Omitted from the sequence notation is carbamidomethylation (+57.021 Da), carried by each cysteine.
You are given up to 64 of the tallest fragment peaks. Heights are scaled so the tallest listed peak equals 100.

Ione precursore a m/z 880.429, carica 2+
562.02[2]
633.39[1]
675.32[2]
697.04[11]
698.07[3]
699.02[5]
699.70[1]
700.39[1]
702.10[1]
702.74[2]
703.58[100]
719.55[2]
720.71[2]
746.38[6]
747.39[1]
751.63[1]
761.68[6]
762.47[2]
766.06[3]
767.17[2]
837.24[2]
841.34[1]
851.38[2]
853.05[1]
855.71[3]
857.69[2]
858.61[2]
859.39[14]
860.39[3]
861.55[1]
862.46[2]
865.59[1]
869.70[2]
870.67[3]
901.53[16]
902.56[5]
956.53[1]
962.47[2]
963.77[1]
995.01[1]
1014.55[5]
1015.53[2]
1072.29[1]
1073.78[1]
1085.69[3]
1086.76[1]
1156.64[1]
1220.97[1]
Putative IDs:
* [Acetyl]-ASTSSGAAALPSSDSPALK (fairly confident)
Modified residues: acetylation on the N-terminus | Intensity explained: 24% | Protein match: Queuine tRNA-ribosyltransferase catalytic subunit 1 (CHLRE_12g558400v5, A0A2K3D5N3) | Position in protein: 2-20 | Taxon: Chlamydomonas reinhardtii | Neutral mass: 1758.843 Da
Explained peaks: 746.38 = b9 | 747.39 = b9 iso1 | 859.39 = b10 | 860.39 = b10 iso1 | 901.53 = y9 | 902.56 = y9 iso1 | 1014.55 = y10 | 1015.53 = y10 iso1 | 1085.69 = y11 | 1086.76 = y11 iso1

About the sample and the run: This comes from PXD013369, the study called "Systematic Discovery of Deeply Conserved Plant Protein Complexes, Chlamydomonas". Material from Chlamydomonas reinhardtii was analysed. Sample conditions: run type: fraction series; strain: UTEX 2337 (cell wall-less); material: whole cells; extract: nuclear extract (CelLytic PN kit); method: size exclusion fractionation (BioSep-SEC-s4000), Orbitrap Fusion; fraction: 34. The enzyme used for digestion was trypsin. Expect fragment mass errors of up to 0.5 m/z.